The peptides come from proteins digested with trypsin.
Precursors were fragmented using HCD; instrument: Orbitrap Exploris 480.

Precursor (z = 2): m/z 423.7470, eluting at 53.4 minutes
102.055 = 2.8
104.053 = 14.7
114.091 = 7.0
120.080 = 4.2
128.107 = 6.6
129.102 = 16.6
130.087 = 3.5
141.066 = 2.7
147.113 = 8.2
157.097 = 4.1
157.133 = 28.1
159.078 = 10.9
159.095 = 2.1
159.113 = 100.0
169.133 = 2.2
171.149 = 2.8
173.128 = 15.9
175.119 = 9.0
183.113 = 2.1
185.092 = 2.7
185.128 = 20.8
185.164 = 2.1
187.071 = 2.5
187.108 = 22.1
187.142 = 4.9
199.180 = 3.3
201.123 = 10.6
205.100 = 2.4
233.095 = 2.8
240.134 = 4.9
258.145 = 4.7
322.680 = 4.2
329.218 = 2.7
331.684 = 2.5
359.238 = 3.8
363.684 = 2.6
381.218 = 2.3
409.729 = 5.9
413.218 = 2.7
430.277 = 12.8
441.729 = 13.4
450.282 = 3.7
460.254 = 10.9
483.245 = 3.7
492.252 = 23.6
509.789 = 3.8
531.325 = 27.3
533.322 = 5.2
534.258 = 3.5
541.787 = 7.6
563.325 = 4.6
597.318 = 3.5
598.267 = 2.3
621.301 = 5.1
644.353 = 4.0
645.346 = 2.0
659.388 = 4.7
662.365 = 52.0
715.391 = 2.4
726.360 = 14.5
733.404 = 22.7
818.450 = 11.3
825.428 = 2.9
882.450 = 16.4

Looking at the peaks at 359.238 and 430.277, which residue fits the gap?
The distance between the peaks is 71.039, which fits the residue mass of alanine (A), 71.037.

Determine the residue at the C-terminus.
R, that is, arginine.

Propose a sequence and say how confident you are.
LAMTAAIR
Probability correct: 99%

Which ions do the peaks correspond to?
175.119 -> y1; 359.238 -> y3; 430.277 -> y4; 531.325 -> y5; 662.365 -> y6; 331.684 -> y6++; 733.404 -> y7; 185.128 -> b2; 644.353 -> y6-H2O; 322.680 -> y6-H2O++; 715.391 -> y7-H2O; 157.133 -> a2; 104.053 -> imm M
Likely also present: SVVTGVEM(ox)FRK, charge 3, m/z 423.56; its peaks: 147.113 -> y1; 187.108 -> b2; 450.282 -> y3; 597.318 -> y4; 726.360 -> y5; 825.428 -> y6; 882.450 -> y7